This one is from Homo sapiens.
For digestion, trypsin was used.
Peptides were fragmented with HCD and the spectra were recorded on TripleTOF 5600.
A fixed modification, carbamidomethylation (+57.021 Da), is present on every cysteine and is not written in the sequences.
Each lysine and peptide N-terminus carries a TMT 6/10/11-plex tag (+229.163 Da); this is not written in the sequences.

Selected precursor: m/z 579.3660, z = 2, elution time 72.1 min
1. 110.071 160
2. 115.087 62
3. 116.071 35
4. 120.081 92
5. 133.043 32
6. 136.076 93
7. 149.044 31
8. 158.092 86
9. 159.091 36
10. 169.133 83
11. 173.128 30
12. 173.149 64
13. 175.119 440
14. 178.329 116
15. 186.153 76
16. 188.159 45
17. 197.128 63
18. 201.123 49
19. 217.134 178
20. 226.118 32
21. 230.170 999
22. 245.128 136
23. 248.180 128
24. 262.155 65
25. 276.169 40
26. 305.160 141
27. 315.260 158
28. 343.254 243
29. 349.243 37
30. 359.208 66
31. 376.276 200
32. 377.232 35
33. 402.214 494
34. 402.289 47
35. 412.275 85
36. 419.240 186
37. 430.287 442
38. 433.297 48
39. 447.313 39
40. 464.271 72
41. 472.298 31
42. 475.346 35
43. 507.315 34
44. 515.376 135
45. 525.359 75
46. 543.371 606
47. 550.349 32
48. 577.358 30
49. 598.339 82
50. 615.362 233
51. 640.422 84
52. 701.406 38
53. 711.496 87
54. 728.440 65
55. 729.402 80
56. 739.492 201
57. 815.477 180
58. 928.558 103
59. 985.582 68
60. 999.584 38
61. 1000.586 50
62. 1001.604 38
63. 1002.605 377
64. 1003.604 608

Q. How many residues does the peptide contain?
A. A total of 8 residues.

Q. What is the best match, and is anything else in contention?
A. LSIPVPFR
Match confidence: almost certain, 99%

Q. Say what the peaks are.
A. 120.081 immonium F; 158.092 y1-NH3; 169.133 int. PV-CO; 173.128 int. SI-CO; 175.119 y1; 197.128 int. PV; 201.123 int. SI; 217.134 int. PF-CO; 230.170 tag ion; 245.128 int. PF; 305.160 y2-NH3; 315.260 a1; 343.254 b1; 402.214 y3-NH3; 402.289 a2; 412.275 b2-H2O; 419.240 y3; 430.287 b2; 515.376 a3; 525.359 b3-H2O; 543.371 b3; 598.339 y5-NH3; 615.362 y5; 640.422 b4; 711.496 a5; 728.440 y6; 739.492 b5; 815.477 y7

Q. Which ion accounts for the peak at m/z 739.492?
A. m/z 739.492 is labelled b5, which refers to the first 5 residues (LSIPV), charge 1+.

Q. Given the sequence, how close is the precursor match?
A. The mass error is +0.3 ppm, as the calculated m/z is 579.3658.

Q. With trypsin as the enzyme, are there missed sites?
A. Missed cleavages: none.

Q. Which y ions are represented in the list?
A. y1, y3, y5, y6 and y7.